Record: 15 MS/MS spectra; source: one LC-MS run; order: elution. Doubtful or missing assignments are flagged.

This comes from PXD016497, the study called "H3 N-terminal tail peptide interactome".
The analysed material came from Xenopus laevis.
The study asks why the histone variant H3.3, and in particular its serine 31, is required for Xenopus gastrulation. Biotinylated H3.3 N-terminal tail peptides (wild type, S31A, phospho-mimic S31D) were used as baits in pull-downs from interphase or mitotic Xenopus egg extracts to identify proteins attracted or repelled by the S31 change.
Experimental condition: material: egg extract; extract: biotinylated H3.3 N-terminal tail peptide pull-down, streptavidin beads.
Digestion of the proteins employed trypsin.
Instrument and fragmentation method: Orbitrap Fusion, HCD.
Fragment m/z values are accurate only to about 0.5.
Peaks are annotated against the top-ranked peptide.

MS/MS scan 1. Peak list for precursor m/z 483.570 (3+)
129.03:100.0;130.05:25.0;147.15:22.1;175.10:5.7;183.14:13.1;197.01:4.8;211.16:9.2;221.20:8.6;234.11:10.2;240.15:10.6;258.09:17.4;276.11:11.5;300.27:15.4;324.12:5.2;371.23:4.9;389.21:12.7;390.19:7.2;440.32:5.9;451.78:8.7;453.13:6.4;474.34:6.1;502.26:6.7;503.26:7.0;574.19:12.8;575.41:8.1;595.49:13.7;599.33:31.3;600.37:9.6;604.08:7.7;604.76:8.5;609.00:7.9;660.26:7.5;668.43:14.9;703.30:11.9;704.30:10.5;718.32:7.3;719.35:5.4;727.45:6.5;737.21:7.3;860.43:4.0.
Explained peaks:
129.03  y(1)-H2O
147.15  y(1)
371.23  y(3)-H2O
389.21  y(3)
474.34  b(10)(2+)
502.26  y(4)
595.49  b(12)(2+)
660.26  y(13)(2+)
860.43  b(9)
Peptide: EM(+15.99)DSVPGAGSIEIK - 90%

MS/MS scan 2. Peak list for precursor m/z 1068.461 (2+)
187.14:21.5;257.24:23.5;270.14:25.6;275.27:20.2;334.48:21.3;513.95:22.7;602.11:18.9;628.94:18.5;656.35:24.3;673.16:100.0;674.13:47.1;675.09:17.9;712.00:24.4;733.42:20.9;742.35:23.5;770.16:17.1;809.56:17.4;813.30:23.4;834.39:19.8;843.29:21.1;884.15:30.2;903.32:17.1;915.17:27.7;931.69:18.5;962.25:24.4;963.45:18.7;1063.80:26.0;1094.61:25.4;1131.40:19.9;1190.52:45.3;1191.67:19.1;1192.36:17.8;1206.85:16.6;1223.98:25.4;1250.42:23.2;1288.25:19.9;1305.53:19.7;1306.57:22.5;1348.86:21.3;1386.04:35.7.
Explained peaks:
187.14  b(2)
257.24  y(2)-H2O
275.27  y(2)
656.35  y(6)-NH3
673.16  y(6)
674.13  y(6) 13C
813.30  b(8)-H2O
931.69  y(8)
1190.52  y(11)
1191.67  y(11) 13C
1305.53  y(12)
1306.57  a(13)
Peptide: VSGETEDLDGDSEEPSDVQK - 90%

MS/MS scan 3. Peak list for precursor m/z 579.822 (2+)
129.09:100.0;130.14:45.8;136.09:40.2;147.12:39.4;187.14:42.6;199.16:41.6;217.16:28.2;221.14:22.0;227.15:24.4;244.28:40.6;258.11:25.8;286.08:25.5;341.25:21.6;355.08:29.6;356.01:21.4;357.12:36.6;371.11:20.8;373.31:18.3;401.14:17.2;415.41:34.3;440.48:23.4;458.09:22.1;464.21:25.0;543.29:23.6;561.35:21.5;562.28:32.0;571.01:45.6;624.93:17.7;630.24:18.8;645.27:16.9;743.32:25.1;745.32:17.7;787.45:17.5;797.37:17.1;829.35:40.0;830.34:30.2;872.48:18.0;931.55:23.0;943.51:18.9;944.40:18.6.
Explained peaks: no assignments
Peptide: unassigned

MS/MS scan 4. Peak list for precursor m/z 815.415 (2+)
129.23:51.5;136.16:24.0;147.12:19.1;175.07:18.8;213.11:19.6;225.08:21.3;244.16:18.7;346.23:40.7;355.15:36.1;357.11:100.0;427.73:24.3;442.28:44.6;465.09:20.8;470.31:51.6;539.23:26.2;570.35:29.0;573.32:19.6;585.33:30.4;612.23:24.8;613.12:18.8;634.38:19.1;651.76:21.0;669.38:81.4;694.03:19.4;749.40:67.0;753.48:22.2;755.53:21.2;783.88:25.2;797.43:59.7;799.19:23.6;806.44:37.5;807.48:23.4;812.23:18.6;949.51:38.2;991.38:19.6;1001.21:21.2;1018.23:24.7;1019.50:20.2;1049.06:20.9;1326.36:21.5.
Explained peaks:
129.23  a(1)
136.16  imm. Y
147.12  y(1)
244.16  b(2)
465.09  y(5)
612.23  y(6)
634.38  b(6)
694.03  y(14)(2+)
806.44  precursor-H2O(2+)
812.23  y(8)
Peptide: RSGYIGPSTVFGSSSK - 80%

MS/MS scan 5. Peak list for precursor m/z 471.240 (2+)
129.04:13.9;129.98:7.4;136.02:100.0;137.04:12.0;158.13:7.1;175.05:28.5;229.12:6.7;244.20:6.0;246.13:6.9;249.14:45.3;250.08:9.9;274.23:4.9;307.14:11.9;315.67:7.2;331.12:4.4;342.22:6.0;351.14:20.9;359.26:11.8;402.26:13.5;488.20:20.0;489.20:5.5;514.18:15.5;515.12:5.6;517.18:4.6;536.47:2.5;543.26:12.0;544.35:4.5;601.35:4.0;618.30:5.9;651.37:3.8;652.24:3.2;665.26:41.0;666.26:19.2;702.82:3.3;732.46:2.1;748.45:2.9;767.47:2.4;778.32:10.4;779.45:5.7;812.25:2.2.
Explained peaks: no assignments
Peptide: unknown

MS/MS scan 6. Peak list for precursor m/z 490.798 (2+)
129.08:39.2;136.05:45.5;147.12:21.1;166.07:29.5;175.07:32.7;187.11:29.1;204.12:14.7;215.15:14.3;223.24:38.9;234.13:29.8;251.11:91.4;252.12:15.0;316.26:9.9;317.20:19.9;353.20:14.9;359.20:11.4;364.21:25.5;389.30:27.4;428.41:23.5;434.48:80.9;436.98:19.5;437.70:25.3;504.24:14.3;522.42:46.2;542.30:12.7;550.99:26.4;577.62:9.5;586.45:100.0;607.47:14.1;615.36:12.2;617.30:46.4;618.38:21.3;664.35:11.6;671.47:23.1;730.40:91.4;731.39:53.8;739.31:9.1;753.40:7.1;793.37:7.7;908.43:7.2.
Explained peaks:
175.07  y(1)
223.24  a(2)
234.13  b(2)-NH3
251.11  b(2)
364.21  b(3)
389.30  y(3)
434.48  y(7)(2+)
504.24  y(4)
617.30  y(5)
618.38  y(5) 13C
730.40  y(6)
731.39  y(6) 13C
Peptide: LHLIDTLR - 95%

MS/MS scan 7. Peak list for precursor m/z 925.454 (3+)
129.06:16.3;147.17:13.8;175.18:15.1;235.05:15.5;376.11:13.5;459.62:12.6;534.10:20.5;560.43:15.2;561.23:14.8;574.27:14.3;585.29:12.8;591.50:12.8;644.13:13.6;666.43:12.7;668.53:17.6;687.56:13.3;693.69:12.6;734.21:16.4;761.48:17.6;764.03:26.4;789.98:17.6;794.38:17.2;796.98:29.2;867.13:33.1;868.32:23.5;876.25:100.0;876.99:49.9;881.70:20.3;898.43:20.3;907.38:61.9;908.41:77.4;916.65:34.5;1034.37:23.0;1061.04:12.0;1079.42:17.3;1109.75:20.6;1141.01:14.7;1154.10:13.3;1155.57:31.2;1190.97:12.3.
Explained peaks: no assignments
Peptide: no peptide assigned

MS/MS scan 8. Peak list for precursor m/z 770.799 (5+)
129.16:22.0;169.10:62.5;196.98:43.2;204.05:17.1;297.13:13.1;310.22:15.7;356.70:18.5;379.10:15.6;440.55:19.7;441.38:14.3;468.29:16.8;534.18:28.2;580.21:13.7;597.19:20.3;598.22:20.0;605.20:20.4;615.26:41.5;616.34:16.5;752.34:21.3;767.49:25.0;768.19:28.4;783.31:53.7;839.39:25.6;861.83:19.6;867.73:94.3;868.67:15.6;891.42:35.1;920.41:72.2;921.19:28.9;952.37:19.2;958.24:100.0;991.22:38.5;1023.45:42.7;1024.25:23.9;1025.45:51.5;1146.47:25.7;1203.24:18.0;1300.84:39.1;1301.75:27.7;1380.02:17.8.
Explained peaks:
129.16  y(1)-H2O
169.10  b(2)-NH3
204.05  y(2)
297.13  b(3)-NH3
356.70  b(7)(2+)
534.18  y(6)
597.19  b(6)-H2O
605.20  y(7)
615.26  b(6)
616.34  b(6) 13C
752.34  y(8)
767.49  precursor-H2O(5+)
783.31  b(8)
839.39  y(9)
867.73  y(26)(3+)
891.42  y(27)(3+)
920.41  y(28)(3+)
958.24  y(29)(3+)
991.22  y(30)(3+)
1023.45  y(31)(3+)
1025.45  y(21)(2+)
1146.47  y(23)(2+)
1300.84  y(26)(2+)
1380.02  y(28)(2+)
Peptide: QGQETAPAPVLSAPVLNKPKKPLGSGNTDDSFAGGSEGK - 90%

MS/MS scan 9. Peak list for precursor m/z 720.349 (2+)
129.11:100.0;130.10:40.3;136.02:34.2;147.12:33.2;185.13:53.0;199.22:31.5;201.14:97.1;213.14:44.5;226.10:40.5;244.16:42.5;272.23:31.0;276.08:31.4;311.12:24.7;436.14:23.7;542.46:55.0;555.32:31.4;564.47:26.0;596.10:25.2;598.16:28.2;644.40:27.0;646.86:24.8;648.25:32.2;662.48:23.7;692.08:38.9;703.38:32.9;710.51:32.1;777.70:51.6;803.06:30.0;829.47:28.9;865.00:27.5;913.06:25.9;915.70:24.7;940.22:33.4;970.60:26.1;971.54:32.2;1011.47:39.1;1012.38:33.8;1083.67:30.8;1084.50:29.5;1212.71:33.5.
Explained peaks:
129.11  y(1)-H2O
136.02  imm. Y
147.12  y(1)
201.14  a(2)
272.23  a(3)
436.14  y(4)
646.86  y(12)-H2O(2+)
648.25  y(6)
940.22  y(8)
1011.47  y(9)
Peptide: EVAEAYEVLSDSK - 85%

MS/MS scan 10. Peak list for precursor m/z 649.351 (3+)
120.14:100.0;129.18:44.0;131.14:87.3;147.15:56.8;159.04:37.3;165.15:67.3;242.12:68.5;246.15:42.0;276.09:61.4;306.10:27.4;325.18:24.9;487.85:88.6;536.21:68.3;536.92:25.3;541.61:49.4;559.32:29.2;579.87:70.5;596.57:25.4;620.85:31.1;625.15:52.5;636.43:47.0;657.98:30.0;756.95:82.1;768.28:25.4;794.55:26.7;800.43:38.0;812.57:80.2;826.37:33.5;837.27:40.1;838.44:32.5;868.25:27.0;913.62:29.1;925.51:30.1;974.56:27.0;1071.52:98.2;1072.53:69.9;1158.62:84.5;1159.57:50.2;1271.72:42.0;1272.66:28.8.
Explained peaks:
120.14  imm. F
129.18  y(1)-H2O
147.15  y(1)
242.12  b(3)
559.32  b(6)
Peptide: SPGFGLDLPSANFSAPKIK - 35%; (-17.03)-QVEKQLQAHLNEIEGVK - 15%

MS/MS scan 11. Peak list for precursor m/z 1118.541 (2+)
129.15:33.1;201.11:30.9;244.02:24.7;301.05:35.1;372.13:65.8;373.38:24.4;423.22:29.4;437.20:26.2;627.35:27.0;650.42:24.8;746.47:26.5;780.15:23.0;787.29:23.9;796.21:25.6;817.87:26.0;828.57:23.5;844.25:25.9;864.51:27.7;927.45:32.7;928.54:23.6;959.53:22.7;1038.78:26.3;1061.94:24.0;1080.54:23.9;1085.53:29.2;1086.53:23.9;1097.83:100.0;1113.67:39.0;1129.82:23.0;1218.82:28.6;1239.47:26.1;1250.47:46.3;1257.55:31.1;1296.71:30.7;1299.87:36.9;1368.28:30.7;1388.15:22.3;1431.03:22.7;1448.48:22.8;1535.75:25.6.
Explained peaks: no assignments
Peptide: unassigned

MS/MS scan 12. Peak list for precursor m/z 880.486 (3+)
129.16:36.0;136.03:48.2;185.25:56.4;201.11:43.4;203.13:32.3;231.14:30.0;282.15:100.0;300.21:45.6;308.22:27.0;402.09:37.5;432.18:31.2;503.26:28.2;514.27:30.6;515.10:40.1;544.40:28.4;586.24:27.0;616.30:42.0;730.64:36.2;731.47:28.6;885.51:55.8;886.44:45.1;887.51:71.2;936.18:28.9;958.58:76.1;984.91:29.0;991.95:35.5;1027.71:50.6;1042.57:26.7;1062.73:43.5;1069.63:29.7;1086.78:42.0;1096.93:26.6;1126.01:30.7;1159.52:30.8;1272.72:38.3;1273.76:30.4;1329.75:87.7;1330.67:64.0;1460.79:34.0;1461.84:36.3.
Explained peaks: no assignments
Peptide: unassigned

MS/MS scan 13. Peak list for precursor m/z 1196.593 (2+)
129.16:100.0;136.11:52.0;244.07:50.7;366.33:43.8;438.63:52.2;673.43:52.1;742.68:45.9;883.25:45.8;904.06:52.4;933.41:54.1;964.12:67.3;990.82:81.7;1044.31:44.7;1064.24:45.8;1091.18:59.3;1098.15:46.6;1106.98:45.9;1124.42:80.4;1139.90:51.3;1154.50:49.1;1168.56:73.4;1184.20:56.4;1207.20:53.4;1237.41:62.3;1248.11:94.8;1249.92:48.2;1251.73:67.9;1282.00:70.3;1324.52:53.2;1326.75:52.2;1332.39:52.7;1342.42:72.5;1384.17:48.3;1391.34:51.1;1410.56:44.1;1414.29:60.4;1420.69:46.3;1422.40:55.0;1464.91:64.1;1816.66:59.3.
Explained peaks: no assignments
Peptide: no confident match

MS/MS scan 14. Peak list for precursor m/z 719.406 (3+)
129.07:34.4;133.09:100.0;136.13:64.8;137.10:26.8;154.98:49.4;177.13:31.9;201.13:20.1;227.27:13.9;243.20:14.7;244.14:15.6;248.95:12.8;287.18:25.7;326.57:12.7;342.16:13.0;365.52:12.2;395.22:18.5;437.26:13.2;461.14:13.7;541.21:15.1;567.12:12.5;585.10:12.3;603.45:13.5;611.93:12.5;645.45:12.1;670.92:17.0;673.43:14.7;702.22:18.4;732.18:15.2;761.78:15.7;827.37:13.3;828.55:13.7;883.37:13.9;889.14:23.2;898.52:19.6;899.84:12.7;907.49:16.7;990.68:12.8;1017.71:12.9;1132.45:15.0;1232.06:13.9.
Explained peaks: no assignments
Peptide: no reliable match

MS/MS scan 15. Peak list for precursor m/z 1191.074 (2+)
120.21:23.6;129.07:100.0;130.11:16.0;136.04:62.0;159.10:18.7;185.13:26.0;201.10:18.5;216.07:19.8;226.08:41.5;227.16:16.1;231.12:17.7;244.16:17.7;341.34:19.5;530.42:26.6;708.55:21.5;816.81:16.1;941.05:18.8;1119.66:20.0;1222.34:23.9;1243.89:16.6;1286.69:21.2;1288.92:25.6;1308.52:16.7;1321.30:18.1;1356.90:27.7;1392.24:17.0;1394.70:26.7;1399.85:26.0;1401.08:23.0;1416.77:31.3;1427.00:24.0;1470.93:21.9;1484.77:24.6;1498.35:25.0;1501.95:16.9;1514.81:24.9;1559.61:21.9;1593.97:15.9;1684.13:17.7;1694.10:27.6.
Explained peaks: no assignments
Peptide: none found